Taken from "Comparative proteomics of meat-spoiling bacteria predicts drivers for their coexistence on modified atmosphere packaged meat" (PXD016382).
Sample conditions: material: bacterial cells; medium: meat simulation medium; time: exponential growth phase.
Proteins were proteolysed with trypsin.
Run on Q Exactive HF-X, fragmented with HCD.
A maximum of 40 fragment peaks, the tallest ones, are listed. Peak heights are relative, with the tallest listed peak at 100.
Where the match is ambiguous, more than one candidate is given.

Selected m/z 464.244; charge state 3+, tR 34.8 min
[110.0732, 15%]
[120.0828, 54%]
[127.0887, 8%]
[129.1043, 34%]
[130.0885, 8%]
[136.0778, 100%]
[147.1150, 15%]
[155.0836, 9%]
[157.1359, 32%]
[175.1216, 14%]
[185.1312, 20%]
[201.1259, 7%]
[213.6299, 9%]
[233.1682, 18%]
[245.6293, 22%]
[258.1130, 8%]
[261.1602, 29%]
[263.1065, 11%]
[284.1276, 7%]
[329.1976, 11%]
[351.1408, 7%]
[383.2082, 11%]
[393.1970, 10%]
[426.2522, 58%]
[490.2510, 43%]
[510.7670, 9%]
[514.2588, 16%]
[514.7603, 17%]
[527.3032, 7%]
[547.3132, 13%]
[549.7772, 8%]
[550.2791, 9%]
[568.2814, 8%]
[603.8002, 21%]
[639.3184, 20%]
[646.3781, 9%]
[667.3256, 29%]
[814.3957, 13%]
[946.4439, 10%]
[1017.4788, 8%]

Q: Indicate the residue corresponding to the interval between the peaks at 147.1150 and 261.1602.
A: The interval measures 114.0452 and matches asparagine (N), residue mass 114.0429.

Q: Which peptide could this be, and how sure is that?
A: LAADIYRPDDNK (confidence 0.99)

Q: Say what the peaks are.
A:
129.1043: y1-H2O+
130.0885: y1-NH3+
136.0778: imm. Y
147.1150: y1+
157.1359: a2+
185.1312: b2+
258.1130: int AAD
261.1602: y2+
510.7670: y8++
568.2814: y9++
603.8002: y10++
639.3184: y11++

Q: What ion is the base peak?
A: The ion observed at m/z 136.0778 is imm. Y. It represents the immonium ion of tyrosine.

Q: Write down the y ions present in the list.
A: y1, y2, y8, y9, y10 and y11.

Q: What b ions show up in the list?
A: b2.

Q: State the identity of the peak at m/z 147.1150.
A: For m/z 147.1150, the assignment is y1+: the last residue (K), charge 1+.